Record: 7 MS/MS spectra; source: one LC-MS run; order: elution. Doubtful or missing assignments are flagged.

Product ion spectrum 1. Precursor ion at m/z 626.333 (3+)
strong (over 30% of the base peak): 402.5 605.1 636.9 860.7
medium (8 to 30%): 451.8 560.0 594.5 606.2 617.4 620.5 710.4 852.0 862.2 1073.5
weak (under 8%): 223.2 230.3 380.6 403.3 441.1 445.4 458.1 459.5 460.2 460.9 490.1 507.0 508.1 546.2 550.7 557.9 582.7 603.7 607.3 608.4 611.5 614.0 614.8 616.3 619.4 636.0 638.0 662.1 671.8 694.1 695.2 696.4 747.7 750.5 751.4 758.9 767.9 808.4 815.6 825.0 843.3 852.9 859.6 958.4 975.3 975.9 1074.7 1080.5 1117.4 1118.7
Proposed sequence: [+229.1629]-MEN[+0.9840]GPSESK[+229.1629]PVSR (0.99)
Modified residues: a TMT 6/10/11-plex tag on the N-terminus, deamidation on N3 and a TMT 6/10/11-plex tag on K9
Monoisotopic mass: 1875.9766 Da
Intensity explained: 55%
Measured neutral mass: 1875.977 Da
Stretches of unproven order: M1-E2, S6-E7, P10-V11
Fragment matches:
y10++ 636.9
b3 605.1
b9++ 710.4
y6++ 451.8
y8++ 560.0
parent-H2O+++ 620.5
b12++ 852.0
b3 isotope 606.2
y4 458.1
y9++ 608.4
b11++ 808.4
b7 975.3
y8 1118.7
y5 815.6
b2 490.1
b4 662.1
y11++ 694.1
y4-NH3 441.1

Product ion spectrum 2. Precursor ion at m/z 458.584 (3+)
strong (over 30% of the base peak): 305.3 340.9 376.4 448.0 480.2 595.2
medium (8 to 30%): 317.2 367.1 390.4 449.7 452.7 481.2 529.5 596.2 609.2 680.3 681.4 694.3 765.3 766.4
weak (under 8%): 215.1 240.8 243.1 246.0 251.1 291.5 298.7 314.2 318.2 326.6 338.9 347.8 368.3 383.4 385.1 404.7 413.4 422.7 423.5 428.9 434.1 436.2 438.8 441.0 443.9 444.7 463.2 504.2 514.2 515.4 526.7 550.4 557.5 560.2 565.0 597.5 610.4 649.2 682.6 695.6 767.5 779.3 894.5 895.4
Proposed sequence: [+229.1629]-HLQ[+0.9840]AVDYAAR (0.65); or another sequence or form (0.35)
Measured neutral mass: 1372.730 Da
Fragment matches:
b4++ 340.9
y5 595.2
b6++ or y8++ 448.0
b3++ 305.3
y4 480.2
parent-H2O+++ 452.7
y5 isotope 596.2
b5++ 390.4
b4 680.3
b1 367.1
y7 765.3
b3 609.2
y6 694.3
y3 317.2
y4 isotope 481.2
y7 isotope 766.4
b4 isotope 681.4
b7++ 529.5
y6++ 347.8
b8++ 565.0
y2 246.0
b1 isotope 368.3
b5 779.3
y9++ 504.2

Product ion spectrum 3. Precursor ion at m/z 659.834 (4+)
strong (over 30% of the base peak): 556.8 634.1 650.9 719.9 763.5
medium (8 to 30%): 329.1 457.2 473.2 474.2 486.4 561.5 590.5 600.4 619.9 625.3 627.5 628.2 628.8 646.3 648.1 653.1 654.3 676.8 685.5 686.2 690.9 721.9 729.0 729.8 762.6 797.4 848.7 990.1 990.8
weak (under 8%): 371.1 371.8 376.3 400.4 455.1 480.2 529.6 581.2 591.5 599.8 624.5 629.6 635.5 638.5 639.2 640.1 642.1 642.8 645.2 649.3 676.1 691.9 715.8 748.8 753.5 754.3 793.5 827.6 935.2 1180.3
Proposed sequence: [+229.1629]-AMGDEDSDESGGGSPK[+229.1629]PSPK[+229.1629] with an M+1 precursor (0.99)
Modified residues: a TMT 6/10/11-plex tag on the N-terminus, a TMT 6/10/11-plex tag on K16 and a TMT 6/10/11-plex tag on K20
Monoisotopic mass: 2634.3052 Da
Intensity explained: 33%
Measured neutral mass: 2635.307 Da (M+1 peak)
Stretches of unproven order: A1-S7, G13-S14, P15-K16, P17-S18
Fragment matches:
y6++ 556.8
b10++ 634.1
y10++ 685.5
y2 473.2
y11++ 729.0
b16++ 990.1
b12++ 690.9
y11+++ 486.4
y2 isotope 474.2
y4++ 329.1
y12++ 793.5
b7 935.2
y1 376.3

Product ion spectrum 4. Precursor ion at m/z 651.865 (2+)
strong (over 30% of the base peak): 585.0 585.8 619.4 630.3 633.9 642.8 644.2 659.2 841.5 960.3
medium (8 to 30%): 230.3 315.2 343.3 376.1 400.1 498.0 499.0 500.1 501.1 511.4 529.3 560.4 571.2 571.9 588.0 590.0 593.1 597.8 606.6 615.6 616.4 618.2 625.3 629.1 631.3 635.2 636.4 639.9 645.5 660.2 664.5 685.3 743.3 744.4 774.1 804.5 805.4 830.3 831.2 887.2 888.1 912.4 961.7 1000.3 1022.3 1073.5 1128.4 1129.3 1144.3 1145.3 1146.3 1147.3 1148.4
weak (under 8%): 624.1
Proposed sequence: [+229.1629]-IGEDVSGLQR (0.99)
Modified residues: a TMT 6/10/11-plex tag on the N-terminus
Monoisotopic mass: 1301.7142 Da
Intensity explained: 39%
Measured neutral mass: 1301.715 Da
Stretches of unproven order: none
Fragment matches:
parent-H2O++ 642.8
b4 644.2
y6 659.2
y9 960.3
b9 1128.4
a1 315.2
b1 343.3
b7 887.2
y6 isotope 660.2
b8 1000.3
y7 774.1
b3 529.3
b7 isotope 888.1
b2 400.1
a3 501.1
b5 743.3
b6 830.3
b9 isotope 1129.3

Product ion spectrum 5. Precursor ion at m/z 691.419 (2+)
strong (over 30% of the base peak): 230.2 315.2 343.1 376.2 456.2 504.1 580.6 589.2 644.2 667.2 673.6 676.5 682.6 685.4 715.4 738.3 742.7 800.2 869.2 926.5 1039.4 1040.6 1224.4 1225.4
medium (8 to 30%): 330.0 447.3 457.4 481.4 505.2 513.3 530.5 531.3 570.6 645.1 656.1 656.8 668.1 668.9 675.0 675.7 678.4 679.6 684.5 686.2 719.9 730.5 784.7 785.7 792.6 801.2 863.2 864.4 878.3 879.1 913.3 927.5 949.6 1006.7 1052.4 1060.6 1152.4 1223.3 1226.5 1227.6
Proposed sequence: [+229.1629]-IIGMAYGAK[+229.1629] (0.99)
Modified residues: a TMT 6/10/11-plex tag on the N-terminus and a TMT 6/10/11-plex tag on K9
Monoisotopic mass: 1380.8205 Da
Intensity explained: 45%
Measured neutral mass: 1380.823 Da
Stretches of unproven order: none
Fragment matches:
y8 1039.4
parent-H2O++ 682.6
y7 926.5
y4 667.2
b1 343.1
y3 504.1
y1 376.2
b2 456.2
y8 isotope 1040.6
b4 644.2
y5 738.3
a1 315.2
b5 715.4
y6 869.2
b3 513.3
y3 isotope 505.2
b4 isotope 645.1
b6 878.3
y7 isotope 927.5
y4 isotope 668.1
y2 447.3

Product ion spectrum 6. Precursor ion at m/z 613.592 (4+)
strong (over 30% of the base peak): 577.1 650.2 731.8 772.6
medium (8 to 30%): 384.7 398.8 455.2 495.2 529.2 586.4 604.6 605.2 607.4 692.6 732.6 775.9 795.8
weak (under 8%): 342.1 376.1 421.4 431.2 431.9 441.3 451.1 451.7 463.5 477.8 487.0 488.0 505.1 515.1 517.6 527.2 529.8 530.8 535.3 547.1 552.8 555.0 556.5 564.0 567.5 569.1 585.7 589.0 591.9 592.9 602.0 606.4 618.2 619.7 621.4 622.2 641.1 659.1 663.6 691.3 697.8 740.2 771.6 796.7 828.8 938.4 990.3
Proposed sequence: [+229.1629]-GFLANEQYGALRPDLAEK[+229.1629] with an M+1 precursor (0.98)
Modified residues: a TMT 6/10/11-plex tag on the N-terminus and a TMT 6/10/11-plex tag on K18
Monoisotopic mass: 2449.3371 Da
Intensity explained: 42%
Measured neutral mass: 2450.339 Da (M+1 peak)
Stretches of unproven order: G1-A4, N5-E6, L11-R12, P13-K18
Fragment matches:
y10++ 650.2
b8++ 577.1
y11++ 731.8
b9++ 605.2
y12++ 795.8
y8++ 586.4
b7++ 495.2
b12++ 775.9
b3-H2O or y7++ 529.2
b4 618.2

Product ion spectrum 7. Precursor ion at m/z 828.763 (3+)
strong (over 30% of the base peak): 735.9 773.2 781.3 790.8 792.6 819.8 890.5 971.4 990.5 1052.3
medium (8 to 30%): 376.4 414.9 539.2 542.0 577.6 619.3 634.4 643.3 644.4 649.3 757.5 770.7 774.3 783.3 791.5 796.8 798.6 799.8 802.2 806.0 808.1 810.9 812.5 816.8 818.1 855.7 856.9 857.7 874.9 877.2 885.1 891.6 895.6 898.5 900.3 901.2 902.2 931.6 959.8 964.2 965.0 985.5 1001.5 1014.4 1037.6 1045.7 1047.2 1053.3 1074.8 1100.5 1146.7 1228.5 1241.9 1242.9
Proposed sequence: [+229.1629]-QLAN[+0.9840]SLSGVQNQLQSFNSYR (0.50); or [+229.1629]-Q[+0.9840]LANSLSGVQNQLQSFNSYR (0.30); or another sequence or form (0.20)
Too few site-determining ions to place the modification firmly.
Measured neutral mass: 2483.267 Da
Fragment matches for the leading candidate:
b13++ 792.6
b12++ 735.9
y6 773.2
y4 539.2
y7 901.2
b10 1228.5
b9 1100.5
b8 1001.5
y8 1014.4
y6 isotope 774.3
b19-H2O++ 1146.7

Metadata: Species listed for the study: Homo sapiens and Mus musculus. Conditions of this sample: material: hippocampus; tmt channels: Ubqln2 knockout and wild type littermates mixed; method: TMT10-plex SPS-MS3, Orbitrap Fusion; fraction: 11. Digestion: trypsin. Fragmentation method: CID. Fragment m/z values are accurate only to about 0.5.